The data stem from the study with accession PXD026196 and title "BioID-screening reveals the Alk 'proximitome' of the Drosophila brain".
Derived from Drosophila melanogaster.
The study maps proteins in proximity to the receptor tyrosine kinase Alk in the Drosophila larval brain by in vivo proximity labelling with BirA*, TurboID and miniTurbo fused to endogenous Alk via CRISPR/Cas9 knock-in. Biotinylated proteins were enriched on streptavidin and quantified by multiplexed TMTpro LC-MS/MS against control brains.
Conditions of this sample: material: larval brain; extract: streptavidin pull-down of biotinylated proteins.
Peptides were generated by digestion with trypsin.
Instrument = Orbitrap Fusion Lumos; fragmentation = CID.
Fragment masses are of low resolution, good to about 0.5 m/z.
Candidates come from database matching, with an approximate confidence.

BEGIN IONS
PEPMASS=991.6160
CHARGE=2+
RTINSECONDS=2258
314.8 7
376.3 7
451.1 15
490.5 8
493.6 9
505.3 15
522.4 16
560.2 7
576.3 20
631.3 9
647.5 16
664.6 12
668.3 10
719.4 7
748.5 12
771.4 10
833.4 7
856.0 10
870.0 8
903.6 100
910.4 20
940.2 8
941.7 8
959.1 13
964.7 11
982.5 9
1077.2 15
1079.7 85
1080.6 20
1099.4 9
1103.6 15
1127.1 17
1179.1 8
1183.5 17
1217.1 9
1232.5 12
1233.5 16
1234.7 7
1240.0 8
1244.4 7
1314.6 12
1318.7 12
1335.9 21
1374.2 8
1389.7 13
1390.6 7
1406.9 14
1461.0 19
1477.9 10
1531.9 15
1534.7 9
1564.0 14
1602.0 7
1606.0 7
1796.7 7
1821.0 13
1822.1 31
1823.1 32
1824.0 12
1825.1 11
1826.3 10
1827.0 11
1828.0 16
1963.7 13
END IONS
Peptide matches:
1. (+304.21)-AEAAK(+304.21)PAAAAAK(+304.21), probability 99%
Modified residues: a TMTpro tag on the N-terminus, a TMTpro tag on K5 and a TMTpro tag on K12
Elemental formula: C70[13C]21H155N17[15N]6O24
Precursor error: +1.6 ppm
Explained intensity: 42%
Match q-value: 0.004
Protein: Large ribosomal subunit protein eL22 (RpL22, P50887)
Residues whose order the peaks leave open: P6-A8
Peak labels:
b(1): 376.3
b(2): 505.3
y(2): 522.4
b(3): 576.3
b(4): 647.5
y(4): 664.6
y(7): 903.6
p-H2O++: 982.5
b(5): 1079.7
b(5) M+1: 1080.6
y(8): 1335.9
b(9): 1389.7
b(9) M+1: 1390.6
y(9): 1406.9
b(10) or y(10)-NH3: 1461.0
y(10): 1477.9
b(11): 1531.9